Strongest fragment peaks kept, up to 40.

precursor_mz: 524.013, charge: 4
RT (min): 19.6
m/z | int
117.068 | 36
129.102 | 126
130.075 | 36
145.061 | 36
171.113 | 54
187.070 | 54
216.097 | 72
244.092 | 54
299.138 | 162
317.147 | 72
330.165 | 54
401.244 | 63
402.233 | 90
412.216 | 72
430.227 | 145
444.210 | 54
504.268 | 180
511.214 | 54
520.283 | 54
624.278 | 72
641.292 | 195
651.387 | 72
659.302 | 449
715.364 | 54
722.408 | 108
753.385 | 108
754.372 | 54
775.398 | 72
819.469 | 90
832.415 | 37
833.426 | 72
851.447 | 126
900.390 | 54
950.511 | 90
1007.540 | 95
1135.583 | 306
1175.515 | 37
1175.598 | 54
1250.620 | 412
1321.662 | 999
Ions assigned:
- 117.068: a2+
- 129.102: y1-H2O+
- 145.061: b2+
- 187.070: int(AD)
- 216.097: b3+
- 244.092: int(ADG)
- 299.138: b4-H2O+
- 317.147: b4+
- 402.233: a5+
- 412.216: b5-H2O+
- 430.227: b5+
- 444.210: int(TIND)
- 504.268: y8++
- 641.292: b7-H2O+
- 659.302: b7+
- 722.408: y5+
- 754.372: b8-H2O+
- 775.398: y14++
- 832.415: y15++
- 833.426: y6-H2O+
- 851.447: y6+
- 950.511: y7+
- 1007.540: y8+
- 1135.583: y10+
- 1250.620: y11+
- 1321.662: y12+
Proposed sequence: SGATINDIADGAGVEYHFKK
Estimated confidence: 99%
Also possible: none in contention
Modifications: none
Formula: C92H141N25O31
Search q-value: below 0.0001
Observed mass: 2092.023 Da

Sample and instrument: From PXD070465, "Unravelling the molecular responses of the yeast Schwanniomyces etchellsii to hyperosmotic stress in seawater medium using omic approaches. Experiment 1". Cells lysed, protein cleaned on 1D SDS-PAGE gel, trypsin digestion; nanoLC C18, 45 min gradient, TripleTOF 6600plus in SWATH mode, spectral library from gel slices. Sample conditions: organism: Schwanniomyces etchellsii; strain: CECT 11406; material: yeast cells. For digestion, trypsin was used. Which instrument? TripleTOF 6600+.